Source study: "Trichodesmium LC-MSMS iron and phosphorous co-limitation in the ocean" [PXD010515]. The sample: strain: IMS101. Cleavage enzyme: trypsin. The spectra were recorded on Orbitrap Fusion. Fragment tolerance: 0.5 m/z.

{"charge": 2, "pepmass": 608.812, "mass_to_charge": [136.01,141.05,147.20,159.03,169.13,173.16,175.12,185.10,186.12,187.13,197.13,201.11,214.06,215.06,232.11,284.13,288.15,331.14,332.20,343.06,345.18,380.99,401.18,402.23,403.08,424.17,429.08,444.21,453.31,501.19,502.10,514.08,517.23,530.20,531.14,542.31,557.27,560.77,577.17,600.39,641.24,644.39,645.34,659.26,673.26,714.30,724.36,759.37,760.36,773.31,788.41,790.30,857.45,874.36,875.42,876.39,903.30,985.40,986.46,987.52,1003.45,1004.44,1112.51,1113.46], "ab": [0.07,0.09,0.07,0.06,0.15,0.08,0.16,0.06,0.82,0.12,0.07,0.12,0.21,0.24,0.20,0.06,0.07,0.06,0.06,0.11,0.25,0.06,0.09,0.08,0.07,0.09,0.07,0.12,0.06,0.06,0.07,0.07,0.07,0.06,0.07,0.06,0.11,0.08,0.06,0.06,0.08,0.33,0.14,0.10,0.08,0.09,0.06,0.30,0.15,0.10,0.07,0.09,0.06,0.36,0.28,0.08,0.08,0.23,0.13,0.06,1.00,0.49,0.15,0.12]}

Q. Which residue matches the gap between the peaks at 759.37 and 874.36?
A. Observed 114.99, residue mass 115.03, matched to aspartate (D).

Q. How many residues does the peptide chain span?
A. 11 residues long.

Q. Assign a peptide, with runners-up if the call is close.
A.
1. NVEDDSLVIGR	0.99

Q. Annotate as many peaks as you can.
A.
175.12: y1
186.12: a2
197.13: b2-NH3
214.06: b2
215.06: y2-NH3
232.11: y2
343.06: b3
345.18: y3
444.21: y4
502.10: y9^2
557.27: y5
644.39: y6
645.34: y6 isotope
759.37: y7
760.36: y7 isotope
773.31: b7
857.45: y8-NH3
874.36: y8
985.40: b9
1003.45: y9
1004.44: y9 isotope

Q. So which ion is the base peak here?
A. Identity of m/z 1003.45: y9 - the last 9 residues (EDDSLVIGR), charge 1+.

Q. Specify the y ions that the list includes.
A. y1, y2, y3, y4, y5, y6, y7, y8 and y9.

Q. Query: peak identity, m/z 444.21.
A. The peak at m/z 444.21 is y4: the last 4 residues (VIGR), charge 1+.

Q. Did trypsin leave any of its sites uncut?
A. There are none.